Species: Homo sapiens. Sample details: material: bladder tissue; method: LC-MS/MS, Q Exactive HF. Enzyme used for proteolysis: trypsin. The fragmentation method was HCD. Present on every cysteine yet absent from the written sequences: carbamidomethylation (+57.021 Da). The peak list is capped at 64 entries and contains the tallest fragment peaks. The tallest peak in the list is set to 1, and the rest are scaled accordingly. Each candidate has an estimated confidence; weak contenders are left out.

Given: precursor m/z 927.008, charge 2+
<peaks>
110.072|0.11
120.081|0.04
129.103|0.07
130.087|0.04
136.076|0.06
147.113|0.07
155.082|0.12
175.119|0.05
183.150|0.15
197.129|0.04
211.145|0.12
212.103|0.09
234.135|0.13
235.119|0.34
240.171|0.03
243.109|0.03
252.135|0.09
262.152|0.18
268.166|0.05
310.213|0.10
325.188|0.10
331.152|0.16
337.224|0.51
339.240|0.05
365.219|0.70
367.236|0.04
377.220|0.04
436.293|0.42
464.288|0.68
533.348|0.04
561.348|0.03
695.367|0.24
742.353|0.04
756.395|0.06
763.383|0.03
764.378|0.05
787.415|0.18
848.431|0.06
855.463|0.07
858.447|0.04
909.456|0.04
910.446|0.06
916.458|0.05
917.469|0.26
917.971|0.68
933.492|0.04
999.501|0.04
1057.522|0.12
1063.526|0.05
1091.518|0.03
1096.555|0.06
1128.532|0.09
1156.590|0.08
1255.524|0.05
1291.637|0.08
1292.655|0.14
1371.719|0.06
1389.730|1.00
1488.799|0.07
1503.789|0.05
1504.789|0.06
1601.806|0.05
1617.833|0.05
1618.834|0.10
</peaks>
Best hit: PGPIVPPVYGLEVSDVSK
Certainty: 99%
Chemical formula: C86H137N19O26; Monoisotopic mass: 1851.9982 Da; Neutral mass: 1852.001 Da; Order not fixed by the main ion series: P1-G2, P6-V8, G10-L11, E12-S17
What each peak is: 1389.73 [y13]; 365.22 [b4]; 464.29 [b5]; 337.22 [a4]; 436.29 [a5]; 695.37 [y13(2+)]; 183.15 [internal PI-28]; 155.08 [b2]; 211.15 [internal PI]; 310.21 [internal PIV]; 252.14 [b3]; 147.11 [y1]; 1488.80 [y14]; 129.10 [y1-18]; 1096.56 [y10]; 136.08 [imm Y]; 1371.72 [y13-18]; 268.17 [internal GPI]; 916.46 [y9-17]; 367.24 [internal GPIV]; 197.13 [internal VP]; 130.09 [y1-17]; 933.49 [y9]; 763.38 [y7]
Probable co-eluting peptide: HPNIVSLQDVLMQDSR, 2+, precursor 926.47. Ions: 175.12 [y1]; 235.12 [b2]; 262.15 [y2]; 848.43 [y7]; 1091.52 [y9]; 1291.64 [y11]; 1503.79 [y13]; 1617.83 [y14]